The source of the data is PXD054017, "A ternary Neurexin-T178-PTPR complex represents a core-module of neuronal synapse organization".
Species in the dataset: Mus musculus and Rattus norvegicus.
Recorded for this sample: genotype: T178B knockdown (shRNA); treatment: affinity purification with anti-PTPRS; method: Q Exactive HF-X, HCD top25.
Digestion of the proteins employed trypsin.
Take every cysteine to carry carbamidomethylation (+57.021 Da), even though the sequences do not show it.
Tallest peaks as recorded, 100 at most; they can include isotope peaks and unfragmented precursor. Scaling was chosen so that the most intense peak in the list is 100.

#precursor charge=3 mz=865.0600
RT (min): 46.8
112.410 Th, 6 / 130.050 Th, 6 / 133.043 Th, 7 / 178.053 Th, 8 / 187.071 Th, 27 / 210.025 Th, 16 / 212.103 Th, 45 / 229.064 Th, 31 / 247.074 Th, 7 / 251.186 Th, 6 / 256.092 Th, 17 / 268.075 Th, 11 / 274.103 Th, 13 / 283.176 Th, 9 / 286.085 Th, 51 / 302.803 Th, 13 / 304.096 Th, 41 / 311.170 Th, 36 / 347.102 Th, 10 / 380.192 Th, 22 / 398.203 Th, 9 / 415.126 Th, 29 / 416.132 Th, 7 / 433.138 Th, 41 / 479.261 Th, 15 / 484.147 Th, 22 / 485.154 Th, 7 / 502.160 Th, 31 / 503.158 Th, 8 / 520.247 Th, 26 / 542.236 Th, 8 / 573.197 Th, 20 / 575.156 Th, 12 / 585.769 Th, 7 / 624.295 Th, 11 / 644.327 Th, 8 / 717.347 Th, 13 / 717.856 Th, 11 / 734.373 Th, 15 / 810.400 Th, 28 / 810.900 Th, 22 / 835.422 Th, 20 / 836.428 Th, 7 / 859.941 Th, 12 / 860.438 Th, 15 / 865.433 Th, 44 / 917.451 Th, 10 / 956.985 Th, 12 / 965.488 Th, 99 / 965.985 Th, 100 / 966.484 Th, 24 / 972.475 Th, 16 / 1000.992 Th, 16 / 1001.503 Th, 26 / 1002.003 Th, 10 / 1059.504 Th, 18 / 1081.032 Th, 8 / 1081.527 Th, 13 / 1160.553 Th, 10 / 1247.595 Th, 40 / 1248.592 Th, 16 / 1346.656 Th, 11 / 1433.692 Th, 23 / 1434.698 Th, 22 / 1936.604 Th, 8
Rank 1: [Formyl]-MSGECAPNVSVSVSTSHTTISGGGSR
Chance of being right: 0.90
Modified residues: formylation on the N-terminus | Molecular formula: C102H169N33O42S2 | Bonds covered: 16 of 25 | Protein's organism: Homo sapiens
Ion assignments: 520.247 [y6] | 734.373 [y8] | 835.422 [y9] | 972.475 [y10] | 1059.504 [y11] | 1160.553 [y12] | 1247.595 [y13] | 624.295 [y13²⁺] | 1346.656 [y14] | 1433.692 [y15] | 717.347 [y15²⁺] | 810.400 [y17²⁺] | 859.941 [y18²⁺] | 965.488 [y20²⁺] | 1000.992 [y21²⁺] | 1081.032 [y22²⁺] | 247.074 [b2] | 304.096 [b3] | 433.138 [b4] | 956.985 [y20-NH3²⁺] | 229.064 [b2-H2O] | 286.085 [b3-H2O] | 415.126 [b4-H2O] | 575.156 [b5-H2O] | 187.071 [int GE] | 212.103 [int PN] | 256.092 [int SGE-H2O] | 274.103 [int SGE] | 311.170 [int PNV] | 347.102 [int GEC] | 398.203 [int PNVS] | 133.043 [imm(C(cam))] | 416.132 [b4-H2O M+1] | 717.856 [y15²⁺ M+1] | 810.900 [y17²⁺ M+1] | 836.428 [y9 M+1] | 860.438 [y18²⁺ M+1] | 965.985 [y20²⁺ M+1] | 966.484 [y20²⁺ M+2] | 1081.527 [y22²⁺ M+1] | 1248.592 [y13 M+1] | 1434.698 [y15 M+1]